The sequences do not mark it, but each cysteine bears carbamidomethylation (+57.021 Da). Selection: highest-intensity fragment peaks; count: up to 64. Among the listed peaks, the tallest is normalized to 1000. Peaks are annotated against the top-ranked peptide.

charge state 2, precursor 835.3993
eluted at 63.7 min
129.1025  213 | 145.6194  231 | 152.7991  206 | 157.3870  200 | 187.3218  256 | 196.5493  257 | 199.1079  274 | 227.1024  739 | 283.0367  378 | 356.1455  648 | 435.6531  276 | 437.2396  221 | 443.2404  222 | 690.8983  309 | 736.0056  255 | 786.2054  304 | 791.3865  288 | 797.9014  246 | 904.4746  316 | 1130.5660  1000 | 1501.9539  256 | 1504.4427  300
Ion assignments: 129.1025 [y1-H2O], 356.1455 [int PEE], 791.3865 [y7], 904.4746 [y8], 1130.5660 [y10]
Likeliest peptide: (+42.01)-AAPEEPELSQAQTEK
Posterior probability: 60%
Lower-ranked matches: anything else (prob. 40%)
Precursor neutral mass: 1668.784 Da

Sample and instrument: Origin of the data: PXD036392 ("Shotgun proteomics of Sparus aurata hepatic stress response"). Material from Sparus aurata was analysed. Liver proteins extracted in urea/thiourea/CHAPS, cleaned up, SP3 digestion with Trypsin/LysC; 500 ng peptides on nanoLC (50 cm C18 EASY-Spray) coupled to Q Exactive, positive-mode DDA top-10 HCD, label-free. Protease: trypsin. MS/MS acquired on Q Exactive.